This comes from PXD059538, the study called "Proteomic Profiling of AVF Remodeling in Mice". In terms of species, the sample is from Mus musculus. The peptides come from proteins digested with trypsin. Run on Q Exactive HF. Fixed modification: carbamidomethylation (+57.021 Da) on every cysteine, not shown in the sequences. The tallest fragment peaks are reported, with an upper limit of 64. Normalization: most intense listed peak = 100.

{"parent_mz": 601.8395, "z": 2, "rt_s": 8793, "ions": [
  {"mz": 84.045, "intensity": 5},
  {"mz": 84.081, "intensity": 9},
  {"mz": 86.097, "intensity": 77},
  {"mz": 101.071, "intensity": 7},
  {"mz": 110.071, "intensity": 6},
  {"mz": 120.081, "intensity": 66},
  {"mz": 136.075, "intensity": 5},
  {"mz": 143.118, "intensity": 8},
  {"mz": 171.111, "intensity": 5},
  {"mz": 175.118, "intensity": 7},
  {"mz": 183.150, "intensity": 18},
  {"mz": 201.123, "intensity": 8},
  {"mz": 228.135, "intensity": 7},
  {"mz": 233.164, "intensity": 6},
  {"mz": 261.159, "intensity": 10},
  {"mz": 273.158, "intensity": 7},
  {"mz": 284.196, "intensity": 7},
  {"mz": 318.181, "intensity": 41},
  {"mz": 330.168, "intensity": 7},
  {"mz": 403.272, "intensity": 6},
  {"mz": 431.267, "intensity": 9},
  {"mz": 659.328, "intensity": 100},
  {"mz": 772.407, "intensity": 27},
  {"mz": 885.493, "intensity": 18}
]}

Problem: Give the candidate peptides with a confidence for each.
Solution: {"GLFLLPCLNR": "very strong"}

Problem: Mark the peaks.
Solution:
m/z 86.097: imm L/I
m/z 120.081: imm F
m/z 143.118: a2
m/z 171.111: b2
m/z 175.118: y1
m/z 228.135: internal-LN
m/z 233.164: internal-LF-CO
m/z 261.159: internal-LF
m/z 318.181: b3
m/z 330.168: y5²⁺
m/z 403.272: a4
m/z 431.267: b4
m/z 659.328: y5
m/z 772.407: y6
m/z 885.493: y7

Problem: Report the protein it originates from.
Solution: STEAP family member 3 (Steap3, E9QN92), residues 485 to 494.

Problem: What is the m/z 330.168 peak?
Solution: mz=330.168; ion=y5²⁺; description=the last 5 residues (PCLNR), charge 2+